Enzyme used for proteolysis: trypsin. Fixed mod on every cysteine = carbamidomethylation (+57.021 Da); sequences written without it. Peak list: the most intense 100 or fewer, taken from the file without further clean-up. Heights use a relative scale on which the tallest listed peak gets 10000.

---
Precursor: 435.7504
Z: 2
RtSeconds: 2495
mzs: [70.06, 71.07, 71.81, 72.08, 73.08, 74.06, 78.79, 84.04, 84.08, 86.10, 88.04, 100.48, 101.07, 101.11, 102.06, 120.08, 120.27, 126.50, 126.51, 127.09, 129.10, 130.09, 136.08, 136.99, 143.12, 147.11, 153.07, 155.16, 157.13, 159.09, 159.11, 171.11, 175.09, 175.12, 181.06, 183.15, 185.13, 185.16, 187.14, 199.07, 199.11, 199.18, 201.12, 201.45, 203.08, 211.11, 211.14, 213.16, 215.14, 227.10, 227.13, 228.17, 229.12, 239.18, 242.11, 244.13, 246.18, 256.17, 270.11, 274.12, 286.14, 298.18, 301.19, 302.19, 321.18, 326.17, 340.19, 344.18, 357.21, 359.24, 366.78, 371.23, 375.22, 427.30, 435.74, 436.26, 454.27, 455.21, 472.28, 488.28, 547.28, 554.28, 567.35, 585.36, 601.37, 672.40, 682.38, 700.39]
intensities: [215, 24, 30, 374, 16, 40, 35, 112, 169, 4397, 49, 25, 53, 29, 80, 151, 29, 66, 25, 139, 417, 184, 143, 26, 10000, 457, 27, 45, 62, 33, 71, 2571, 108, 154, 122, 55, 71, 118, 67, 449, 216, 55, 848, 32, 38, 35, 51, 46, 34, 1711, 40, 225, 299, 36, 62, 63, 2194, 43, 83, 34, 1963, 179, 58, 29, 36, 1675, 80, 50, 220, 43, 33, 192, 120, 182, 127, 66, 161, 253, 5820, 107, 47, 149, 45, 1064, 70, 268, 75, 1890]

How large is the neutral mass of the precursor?
M = (m/z − 1.00728) × 2 = 869.486 Da.

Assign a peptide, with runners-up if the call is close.
1. GLDIPEVK 99%

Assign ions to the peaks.
147.11 -> y1+, 246.18 -> y2+, 375.22 -> y3+, 472.28 -> y4+, 585.36 -> y5+, 700.39 -> y6+, 171.11 -> b2+, 286.14 -> b3+, 129.10 -> y1-H2O+, 130.09 -> y1-NH3+, 228.17 -> y2-H2O+, 357.21 -> y3-H2O+, 454.27 -> y4-H2O+, 567.35 -> y5-H2O+, 143.12 -> a2+, 183.15 -> internal IP-CO, 199.11 -> internal PE-CO, 201.12 -> internal LD-CO, 211.14 -> internal IP, 227.10 -> internal PE, 229.12 -> internal LD, 326.17 -> internal DIP, 340.19 -> internal IPE, 455.21 -> internal DIPE, 70.06 -> Imm-P, 72.08 -> Imm-V, 84.04 -> Imm-E-H2O, 84.08 -> Imm-K-NH3, 86.10 -> Imm-L/I, 88.04 -> Imm-D, 101.11 -> Imm-K, 102.06 -> Imm-E, 73.08 -> Imm-V 13C

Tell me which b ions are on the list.
b2 and b3.